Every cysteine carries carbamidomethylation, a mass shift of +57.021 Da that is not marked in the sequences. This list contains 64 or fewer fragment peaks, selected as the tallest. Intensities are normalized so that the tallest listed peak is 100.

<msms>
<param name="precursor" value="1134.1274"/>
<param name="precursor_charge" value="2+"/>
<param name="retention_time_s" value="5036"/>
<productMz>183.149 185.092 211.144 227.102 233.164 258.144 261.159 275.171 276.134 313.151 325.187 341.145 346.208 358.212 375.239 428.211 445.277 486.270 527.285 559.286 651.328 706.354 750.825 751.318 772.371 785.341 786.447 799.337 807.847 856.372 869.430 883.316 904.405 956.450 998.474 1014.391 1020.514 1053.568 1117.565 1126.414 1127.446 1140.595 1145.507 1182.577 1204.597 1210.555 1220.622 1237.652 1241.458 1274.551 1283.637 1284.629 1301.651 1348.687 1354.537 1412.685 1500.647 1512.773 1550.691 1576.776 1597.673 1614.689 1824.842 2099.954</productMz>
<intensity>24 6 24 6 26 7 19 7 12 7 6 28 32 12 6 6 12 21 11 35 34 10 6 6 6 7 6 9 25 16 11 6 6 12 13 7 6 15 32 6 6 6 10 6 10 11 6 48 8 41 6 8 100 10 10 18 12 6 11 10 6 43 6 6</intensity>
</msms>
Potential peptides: {"NALEVYQHQVVVANILESIK": "tentative"}
Neutral mass: 2266.240 Da
Fragment assignments: [(428.211, "b4"), (527.285, "b5"), (1182.577, "b10")]
Probably mixed in: FILDGWHEM[+15.9949]EPENPLFQPSPSM[+15.9949]NNLVAQK, 3+, precursor 1134.21. Ions: b2 261.159, y2 275.171, y3 346.208, y4 445.277, y7 786.447, b7 869.430, b8 998.474, y9 1020.514, y10 1117.565, b9 1145.507, y11 1204.597, b10 1274.551, y12 1301.651, b12 1500.647, y14 1576.776, b13 1614.689, b17 2099.954

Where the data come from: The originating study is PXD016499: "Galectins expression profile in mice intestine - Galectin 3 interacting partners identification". Sample source (organism): Mus musculus. Sample details: strain: C57BL/6; material: jejunum enterocytes. The sample was digested using trypsin. Fragmentation: HCD.